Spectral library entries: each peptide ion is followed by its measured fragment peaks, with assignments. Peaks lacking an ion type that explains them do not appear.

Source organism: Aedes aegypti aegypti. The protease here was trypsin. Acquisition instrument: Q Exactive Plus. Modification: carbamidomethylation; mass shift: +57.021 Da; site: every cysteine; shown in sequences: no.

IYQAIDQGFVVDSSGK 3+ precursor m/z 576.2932
#1 101.071; 13 <immonium Q>
#2 120.081; 100 <immonium F>
#3 129.102; 12 <y1-H2O+>
#4 130.086; 4 <y1-NH3+>
#5 136.076; 30 <immonium Y>
#6 147.112; 9 <y1+>
#7 157.133; 5 <int AI-CO>
#8 171.149; 7 <int VV-CO>
#9 177.102; 6 <int GF-CO>
#10 185.128; 3 <int AI>
#11 186.123; 4 <y2-H2O+>
#12 199.145; 5 <int VV>
#13 200.103; 5 <int QA>
#14 204.134; 12 <y2+>
#15 205.097; 3 <int GF>
#16 229.118; 4 <int ID>
#17 244.093; 10 <int DQ>
#18 249.159; 20 <a2+>
#19 277.154; 8 <b2+>
#20 291.166; 13 <y3+>
#21 292.128; 10 <int YQ>
#22 301.113; 6 <int DQG>
#23 313.186; 3 <int QAI>
#24 363.164; 8 <int YQA>
#25 378.198; 29 <y4+>
#26 405.213; 15 <b3+>
#27 428.213; 3 <int QAID>
#28 475.215; 4 <y5-H2O+>
#29 476.251; 25 <b4+>
#30 493.224; 40 <y5+>
#31 574.278; 3 <y6-H2O+>
#32 589.335; 6 <b5+>
#33 592.293; 68 <y6+>
#34 691.361; 50 <y7+>
#35 704.359; 4 <b6+>
#36 838.431; 8 <y8+>
#37 889.441; 11 <b8+>
#38 895.448; 15 <y9+>
#39 1006.482; 3 <y10-NH3+>
P(correct): 0.99

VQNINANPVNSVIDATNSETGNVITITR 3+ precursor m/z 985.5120
#1 101.071; 10 <immonium Q>
#2 175.119; 28 <y1+>
#3 186.087; 10 <int NA>
#4 200.139; 16 <a2+>
#5 202.082; 12 <int NS>
#6 211.107; 14 <b2-NH3+>
#7 228.134; 75 <b2+>
#8 229.117; 9 <int ID>
#9 243.109; 11 <int QN>
#10 276.166; 64 <y2+>
#11 283.139; 10 <int ANP>
#12 301.151; 12 <int VNS>
#13 311.170; 32 <int NPV>
#14 342.176; 72 <b3+>
#15 356.192; 11 <int QNI>
#16 389.250; 30 <y3+>
#17 398.202; 14 <int PVNS>
#18 413.214; 14 <int NINA>
#19 427.267; 16 <a4+>
#20 455.261; 28 <b4+>
#21 490.297; 100 <y4+>
#22 497.273; 12 <int PVNSV>
#23 552.280; 10 <b5-NH3+>
#24 569.304; 12 <b5+>
#25 603.382; 61 <y5+>
#26 623.314; 16 <b6-NH3+>
#27 640.341; 31 <b6+>
#28 702.448; 19 <y6+>
#29 737.357; 37 <b7-NH3+>
#30 754.383; 48 <b7+>
#31 816.496; 18 <y7+>
#32 873.514; 63 <y8+>
#33 950.504; 13 <b9+>
#34 974.562; 78 <y9+>
#35 1103.605; 43 <y10+>
#36 1133.566; 9 <b11-H2O+>
#37 1134.564; 9 <b11-H2O+ iso1>
#38 1190.635; 54 <y11+>
#39 1287.656; 14 <y12-NH3+>
#40 1288.652; 14 <y12-NH3+ iso1>
#41 1304.679; 49 <y12+>
#42 1388.698; 12 <y13-NH3+>
#43 1405.724; 32 <y13+>
#44 1476.765; 17 <y14+>
#45 1574.771; 17 <y15-NH3+>
#46 1591.790; 33 <y15+>
#47 1687.855; 11 <y16-NH3+>
#48 1704.879; 22 <y16+>
P(correct): 0.99